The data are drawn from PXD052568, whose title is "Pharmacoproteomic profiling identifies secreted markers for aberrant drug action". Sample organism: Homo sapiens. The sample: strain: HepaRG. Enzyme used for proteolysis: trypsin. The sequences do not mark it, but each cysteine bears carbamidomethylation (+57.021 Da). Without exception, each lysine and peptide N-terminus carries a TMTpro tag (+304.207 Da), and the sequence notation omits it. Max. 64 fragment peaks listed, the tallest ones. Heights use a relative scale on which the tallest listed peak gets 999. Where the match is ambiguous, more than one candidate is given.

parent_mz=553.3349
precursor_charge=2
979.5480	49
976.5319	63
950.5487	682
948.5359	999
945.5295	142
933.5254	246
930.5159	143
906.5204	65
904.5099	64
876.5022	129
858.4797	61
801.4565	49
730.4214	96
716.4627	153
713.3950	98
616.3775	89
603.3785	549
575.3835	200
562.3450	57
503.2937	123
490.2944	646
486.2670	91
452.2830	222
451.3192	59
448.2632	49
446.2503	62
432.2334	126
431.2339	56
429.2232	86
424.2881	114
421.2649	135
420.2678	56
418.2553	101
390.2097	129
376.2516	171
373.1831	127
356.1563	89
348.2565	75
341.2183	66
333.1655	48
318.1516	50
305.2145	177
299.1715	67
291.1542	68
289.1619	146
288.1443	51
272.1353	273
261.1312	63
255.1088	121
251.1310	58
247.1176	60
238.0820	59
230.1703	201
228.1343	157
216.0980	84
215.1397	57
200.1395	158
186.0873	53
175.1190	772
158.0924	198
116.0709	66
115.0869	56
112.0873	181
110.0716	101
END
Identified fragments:
y1: 175.12
b2: 490.29
b3: 603.38
y2-NH3: 272.14
a3: 575.38
y1-NH3: 158.09
R-NH3 immonium: 112.09
cleaved tag: 305.21
b1: 376.25
b4: 716.46
y2: 289.16
y3: 390.21
y3-NH3: 373.18
y4: 503.29
y6-NH3: 713.40
y6: 730.42
y4-NH3: 486.27
y5: 616.38
a1: 348.26
int. NIL: 341.22
Putative peptide: ANILTNR
Confidence: near certain
Also possible: -
Modified residues: only the fixed ones; Chemical formula: C41[13C]7H85N13[15N]2O14; Theoretical neutral mass: 1104.6576 Da; Source protein: Mid1-interacting protein 1 (MID1IP1, Q9NPA3); Protein's organism: Homo sapiens; Precursor neutral mass: 1104.655 Da